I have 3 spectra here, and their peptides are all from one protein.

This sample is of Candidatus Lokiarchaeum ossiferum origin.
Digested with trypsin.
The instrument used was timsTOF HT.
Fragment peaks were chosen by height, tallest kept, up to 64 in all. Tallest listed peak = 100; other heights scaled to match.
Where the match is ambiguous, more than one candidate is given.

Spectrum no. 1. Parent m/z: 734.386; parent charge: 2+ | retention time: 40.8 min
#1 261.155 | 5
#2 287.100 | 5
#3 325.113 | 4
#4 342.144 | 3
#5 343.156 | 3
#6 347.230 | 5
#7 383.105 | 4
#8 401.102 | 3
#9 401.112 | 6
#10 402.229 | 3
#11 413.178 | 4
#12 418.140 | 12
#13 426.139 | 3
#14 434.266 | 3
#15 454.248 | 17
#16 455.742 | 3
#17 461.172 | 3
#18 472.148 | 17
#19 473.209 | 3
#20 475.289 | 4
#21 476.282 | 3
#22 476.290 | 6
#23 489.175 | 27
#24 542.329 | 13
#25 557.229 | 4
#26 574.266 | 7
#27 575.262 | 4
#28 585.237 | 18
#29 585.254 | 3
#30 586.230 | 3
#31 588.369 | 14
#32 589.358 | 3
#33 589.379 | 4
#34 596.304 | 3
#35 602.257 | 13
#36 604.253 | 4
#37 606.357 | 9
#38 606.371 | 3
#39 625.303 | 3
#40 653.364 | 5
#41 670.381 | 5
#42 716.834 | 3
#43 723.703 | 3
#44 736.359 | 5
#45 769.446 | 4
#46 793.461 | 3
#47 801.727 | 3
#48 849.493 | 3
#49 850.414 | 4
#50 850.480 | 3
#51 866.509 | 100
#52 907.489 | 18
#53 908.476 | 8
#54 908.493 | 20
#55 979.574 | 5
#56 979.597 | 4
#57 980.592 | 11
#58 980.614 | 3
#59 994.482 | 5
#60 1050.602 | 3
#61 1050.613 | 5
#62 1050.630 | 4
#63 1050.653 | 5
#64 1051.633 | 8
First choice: DNGMAIPVQPAINK (0.99)
Annotation: y2+ 261.155, y5+ 542.329, y6+ 670.381, y7+ 769.446, y8+ 866.509, y9+ 979.597, y10+ 1050.630, b3+ 287.100, b4+ 418.140, b5+ 489.175, b6+ 602.257, y6-NH3+ 653.364, y8-NH3+ 849.493, b4-NH3+ 401.112, b5-NH3+ 472.148, b6-NH3+ 585.237, a6+ 574.266, PVQPAI internal 606.357

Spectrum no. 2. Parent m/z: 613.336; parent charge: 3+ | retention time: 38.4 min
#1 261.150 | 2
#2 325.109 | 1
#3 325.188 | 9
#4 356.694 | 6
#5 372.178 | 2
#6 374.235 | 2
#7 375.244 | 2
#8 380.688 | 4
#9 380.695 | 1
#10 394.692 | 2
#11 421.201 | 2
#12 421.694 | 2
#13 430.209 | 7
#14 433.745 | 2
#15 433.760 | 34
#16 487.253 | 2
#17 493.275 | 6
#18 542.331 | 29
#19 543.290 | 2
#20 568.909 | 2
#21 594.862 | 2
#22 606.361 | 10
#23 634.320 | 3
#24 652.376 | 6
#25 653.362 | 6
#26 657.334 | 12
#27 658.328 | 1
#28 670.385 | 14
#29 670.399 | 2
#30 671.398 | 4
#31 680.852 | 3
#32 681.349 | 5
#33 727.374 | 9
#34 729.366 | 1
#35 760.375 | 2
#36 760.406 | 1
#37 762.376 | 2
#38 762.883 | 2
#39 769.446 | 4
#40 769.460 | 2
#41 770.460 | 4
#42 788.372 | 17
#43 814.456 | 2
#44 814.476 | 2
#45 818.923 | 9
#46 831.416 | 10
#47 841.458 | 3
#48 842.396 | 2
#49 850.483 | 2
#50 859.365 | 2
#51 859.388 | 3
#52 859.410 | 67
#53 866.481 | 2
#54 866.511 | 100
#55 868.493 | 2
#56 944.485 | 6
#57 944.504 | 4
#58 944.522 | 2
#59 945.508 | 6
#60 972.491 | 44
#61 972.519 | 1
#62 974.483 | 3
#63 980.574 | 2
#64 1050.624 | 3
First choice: TIRDNGMAIPVQPAINK (0.99)
Annotation: y5+ 542.331, y6+ 670.385, y7+ 769.460, y8+ 866.511, y8++ 433.760, y10+ 1050.624, b6+ 657.334, b7+ 788.372, b7++ 394.692, b8+ 859.410, b8++ 430.209, b9+ 972.491, y6-NH3+ 653.362, b8-H2O++ 421.201, b8-NH3++ 421.694, a7+ 760.375, a8+ 831.416, a9+ 944.504, PVQ internal 325.188, PVQPA internal 493.275, PVQPAI internal 606.361

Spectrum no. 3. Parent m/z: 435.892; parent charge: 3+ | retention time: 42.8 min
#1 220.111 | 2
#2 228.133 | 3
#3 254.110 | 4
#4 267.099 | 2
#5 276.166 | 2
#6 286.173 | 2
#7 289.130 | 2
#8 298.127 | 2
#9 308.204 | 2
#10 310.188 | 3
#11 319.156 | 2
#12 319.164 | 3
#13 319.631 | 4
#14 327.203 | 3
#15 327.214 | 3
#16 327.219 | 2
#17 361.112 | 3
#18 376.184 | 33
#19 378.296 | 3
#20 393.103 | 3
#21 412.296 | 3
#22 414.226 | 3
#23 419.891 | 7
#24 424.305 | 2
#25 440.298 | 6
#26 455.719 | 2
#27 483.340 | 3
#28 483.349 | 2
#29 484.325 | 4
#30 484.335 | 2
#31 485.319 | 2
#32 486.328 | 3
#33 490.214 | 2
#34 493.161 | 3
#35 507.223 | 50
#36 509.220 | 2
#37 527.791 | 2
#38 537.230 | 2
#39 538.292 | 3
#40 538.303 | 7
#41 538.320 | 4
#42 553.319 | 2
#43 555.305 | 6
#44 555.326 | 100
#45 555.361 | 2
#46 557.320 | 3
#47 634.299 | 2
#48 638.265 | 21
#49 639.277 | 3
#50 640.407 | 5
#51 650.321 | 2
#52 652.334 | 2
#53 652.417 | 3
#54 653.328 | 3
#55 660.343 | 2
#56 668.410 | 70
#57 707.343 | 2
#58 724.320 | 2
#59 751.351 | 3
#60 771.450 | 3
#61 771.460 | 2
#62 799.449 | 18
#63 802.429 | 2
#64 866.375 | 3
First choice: RAVLDLMMGGDK (0.99)
Annotation: y3+ 319.164, y4+ 376.184, y5+ 507.223, y6+ 638.265, y7+ 751.351, y8+ 866.375, b3+ 327.214, b4+ 440.298, b5+ 555.326, b6+ 668.410, b7+ 799.449, b3-NH3+ 310.188, b5-NH3+ 538.303, a7+ 771.460

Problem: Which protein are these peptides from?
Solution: H(2):CoB-CoM heterodisulfide,ferredoxin reductase subunit C (NEF87_001641, A0ABY6HPB4).

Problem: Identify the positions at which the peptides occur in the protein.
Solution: RAVLDLMMGGDK (10-21), TIRDNGMAIPVQPAINK (119-135), DNGMAIPVQPAINK (122-135).

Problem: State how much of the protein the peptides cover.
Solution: 29 of 174 residues, which is 17%.